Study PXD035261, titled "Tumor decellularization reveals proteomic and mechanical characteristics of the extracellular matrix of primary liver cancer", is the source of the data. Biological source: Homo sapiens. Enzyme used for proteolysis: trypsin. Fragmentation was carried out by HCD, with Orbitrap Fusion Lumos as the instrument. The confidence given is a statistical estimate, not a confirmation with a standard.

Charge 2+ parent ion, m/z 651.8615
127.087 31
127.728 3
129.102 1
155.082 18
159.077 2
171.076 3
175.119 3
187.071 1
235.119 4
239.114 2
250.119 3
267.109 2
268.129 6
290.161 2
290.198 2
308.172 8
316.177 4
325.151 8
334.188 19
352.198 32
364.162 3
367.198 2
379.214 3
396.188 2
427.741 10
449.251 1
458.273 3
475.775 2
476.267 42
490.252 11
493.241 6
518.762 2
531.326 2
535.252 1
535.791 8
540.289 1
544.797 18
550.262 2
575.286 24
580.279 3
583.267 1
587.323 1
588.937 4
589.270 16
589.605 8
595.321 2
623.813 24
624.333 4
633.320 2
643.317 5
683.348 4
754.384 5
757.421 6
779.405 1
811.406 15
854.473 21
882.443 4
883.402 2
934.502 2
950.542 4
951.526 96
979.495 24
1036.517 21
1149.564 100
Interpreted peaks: 175.119 [y(1)], 531.326 [y(5)], 757.421 [y(7)], 379.214 [y(7)++], 854.473 [y(8)], 427.741 [y(8)++], 951.526 [y(9)], 476.267 [y(9)++], 544.797 [y(10)++], 595.321 [y(11)++], 352.198 [b(3)], 449.251 [b(4)], 934.502 [y(9)-NH3], 535.791 [y(10)-H2O++], 334.188 [b(3)-H2O], 754.384 [b(7)-H2O]
Call: ITHPPPQ[+0.9840]AALTR - confident
PTMs: deamidation on Q7; Elemental formula: C58H95N17O17; Theoretical neutral mass: 1301.7092 Da; Intensity explained: 40%; Bond coverage: 7 of 11; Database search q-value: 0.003; Protein: Inhibin beta E chain (INHBE, P58166); Location: 63-74; Neutral mass: 1301.708 Da; Order not shown by the fragments: P6-Q7, A8-T11